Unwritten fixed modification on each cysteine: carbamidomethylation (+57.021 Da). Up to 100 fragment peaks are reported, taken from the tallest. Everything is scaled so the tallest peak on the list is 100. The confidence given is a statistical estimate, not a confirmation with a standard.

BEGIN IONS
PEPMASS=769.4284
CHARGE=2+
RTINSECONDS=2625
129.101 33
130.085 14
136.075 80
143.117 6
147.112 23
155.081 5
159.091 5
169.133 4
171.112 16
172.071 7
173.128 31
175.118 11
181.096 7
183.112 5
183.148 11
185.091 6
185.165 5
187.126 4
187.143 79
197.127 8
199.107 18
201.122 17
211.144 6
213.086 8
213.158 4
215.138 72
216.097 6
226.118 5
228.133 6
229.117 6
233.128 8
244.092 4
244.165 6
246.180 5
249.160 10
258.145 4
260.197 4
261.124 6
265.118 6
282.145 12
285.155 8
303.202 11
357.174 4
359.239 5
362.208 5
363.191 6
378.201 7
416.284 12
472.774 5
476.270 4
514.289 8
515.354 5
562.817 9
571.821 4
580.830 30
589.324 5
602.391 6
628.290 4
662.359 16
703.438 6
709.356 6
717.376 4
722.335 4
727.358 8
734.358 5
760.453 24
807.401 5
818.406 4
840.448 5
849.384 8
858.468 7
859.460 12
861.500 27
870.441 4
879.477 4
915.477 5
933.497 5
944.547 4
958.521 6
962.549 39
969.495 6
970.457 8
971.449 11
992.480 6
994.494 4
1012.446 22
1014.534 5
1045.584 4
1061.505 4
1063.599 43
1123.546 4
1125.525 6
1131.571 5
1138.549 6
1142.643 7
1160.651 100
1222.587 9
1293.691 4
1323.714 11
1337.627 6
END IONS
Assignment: TLYPTTTGTSVLGVK
Probability: 99%
Modified residues: none
Error: +1.5 ppm
Share of listed intensity explained: 62%
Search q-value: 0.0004
Measured neutral mass: 1536.842 Da
Fragment ions: 1160.651 (y12), 136.075 (immonium Y), 187.143 (a2), 215.138 (b2), 1063.599 (y11), 962.549 (y10), 129.101 (y1-H2O), 580.830 (y12²⁺), 861.500 (y9), 760.453 (y8), 147.112 (y1), 199.107 (PT internal), 662.359 (y13²⁺), 171.112 (LG internal), 130.085 (y1-NH3), 416.284 (y4), 303.202 (y3), 1323.714 (y13), 233.128 (YP-CO internal), 197.127 (b2-H2O), 181.096 (PT-H2O internal), 1142.643 (y12-H2O), 378.201 (b3), 261.124 (YP internal), 143.117 (LG-CO internal), 703.438 (y7), 602.391 (y6), 515.354 (y5), 472.774 (y10-H2O²⁺), 246.180 (y2), 185.165 (VL-CO internal), 213.158 (VL internal), 944.547 (y10-H2O), 1045.584 (y11-H2O), 571.821 (y12-H2O²⁺)

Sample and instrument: Sample conditions: organism: Dichocoenia stokesii; material: coral nubbin (tissue with skeleton). The proteins had been digested by trypsin. Mass spectrometer: Orbitrap Fusion Lumos.